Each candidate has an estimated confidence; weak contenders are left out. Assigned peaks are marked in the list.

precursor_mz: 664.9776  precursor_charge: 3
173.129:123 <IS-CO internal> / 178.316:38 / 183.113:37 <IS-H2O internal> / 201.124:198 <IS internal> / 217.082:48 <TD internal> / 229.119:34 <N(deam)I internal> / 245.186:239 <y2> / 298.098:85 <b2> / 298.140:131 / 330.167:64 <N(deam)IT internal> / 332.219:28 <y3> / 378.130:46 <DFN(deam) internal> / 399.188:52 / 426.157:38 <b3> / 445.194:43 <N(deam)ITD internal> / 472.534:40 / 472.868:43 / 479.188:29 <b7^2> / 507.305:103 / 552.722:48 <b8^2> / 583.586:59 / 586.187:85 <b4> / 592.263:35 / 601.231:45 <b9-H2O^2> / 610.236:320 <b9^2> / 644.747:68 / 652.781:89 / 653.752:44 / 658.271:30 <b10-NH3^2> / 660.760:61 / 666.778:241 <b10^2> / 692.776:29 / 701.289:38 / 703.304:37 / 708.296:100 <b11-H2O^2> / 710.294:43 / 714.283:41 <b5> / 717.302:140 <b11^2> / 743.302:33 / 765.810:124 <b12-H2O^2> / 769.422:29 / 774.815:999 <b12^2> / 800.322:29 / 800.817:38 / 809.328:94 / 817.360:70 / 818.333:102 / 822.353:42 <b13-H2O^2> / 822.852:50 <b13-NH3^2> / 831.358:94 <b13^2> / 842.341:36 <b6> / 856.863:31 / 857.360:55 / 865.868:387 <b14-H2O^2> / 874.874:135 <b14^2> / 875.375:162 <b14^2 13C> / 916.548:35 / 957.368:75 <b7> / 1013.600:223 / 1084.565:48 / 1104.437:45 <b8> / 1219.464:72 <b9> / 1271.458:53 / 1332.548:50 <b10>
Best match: HC(cam)QC(cam)KQDFN(deam)ITDISLL (confident)
PTMs: carbamidomethylation on C2, carbamidomethylation on C4 and deamidation on N9 | Chemical formula: C84H133N23O29S2 | Calculated mass: 1991.9081 Da | Precursor mass error: +1.4 ppm | Share of listed intensity explained: 71% | Backbone bonds with an ion: 13 of 15 | From protein: Uromodulin (UMOD, P07911) | Precursor neutral mass: 1991.911 Da | Order not shown by the fragments: H1-C2

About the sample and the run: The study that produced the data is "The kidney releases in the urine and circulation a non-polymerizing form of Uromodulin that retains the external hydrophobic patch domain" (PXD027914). In terms of species, the sample is from Homo sapiens. The sample: method: Orbitrap Fusion Lumos, chymotrypsin digest, EThcD. The proteins underwent chymotrypsin digestion. Fragmentation type: HCD.